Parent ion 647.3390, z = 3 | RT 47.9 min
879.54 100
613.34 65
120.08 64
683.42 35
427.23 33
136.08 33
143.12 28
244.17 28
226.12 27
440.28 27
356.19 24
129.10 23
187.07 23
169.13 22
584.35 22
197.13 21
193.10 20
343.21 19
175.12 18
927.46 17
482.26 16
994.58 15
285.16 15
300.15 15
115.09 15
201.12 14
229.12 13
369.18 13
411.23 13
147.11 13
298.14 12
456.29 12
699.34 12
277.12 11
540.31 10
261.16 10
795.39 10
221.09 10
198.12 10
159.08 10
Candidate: [Carbamidomethyl]-INAAIFTPQAQDPQNVR, tentative
Observed mass: 1938.995 Da
Annotated peaks:
879.54 100 = unknown
613.34 65 = y5
120.08 64 = imm(F)
683.42 35 = unknown
427.23 33 = b4
136.08 33 = unknown
143.12 28 = a1
244.17 28 = unknown
226.12 27 = unknown
440.28 27 = unknown
356.19 24 = b3
129.10 23 = unknown
187.07 23 = unknown
169.13 22 = unknown
584.35 22 = unknown
197.13 21 = unknown
193.10 20 = unknown
343.21 19 = unknown
175.12 18 = y1
927.46 17 = y8
482.26 16 = unknown
994.58 15 = unknown
285.16 15 = b2
300.15 15 = unknown
115.09 15 = unknown
201.12 14 = unknown
229.12 13 = unknown
369.18 13 = unknown
411.23 13 = unknown
147.11 13 = unknown
298.14 12 = unknown
456.29 12 = unknown
699.34 12 = unknown
277.12 11 = unknown
540.31 10 = b5
261.16 10 = unknown
795.39 10 = unknown
221.09 10 = unknown
198.12 10 = unknown
159.08 10 = unknown

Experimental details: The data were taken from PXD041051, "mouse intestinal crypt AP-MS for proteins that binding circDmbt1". The biological source of the sample is Mus musculus. Sample details: material: intestinal crypt protein extract; treatment: circDmbt1 RNA probe pull-down; extract: biotin RNA probe pull-down eluate. Protein digestion was performed with trypsin. Precursors were fragmented using HCD; instrument: Q Exactive.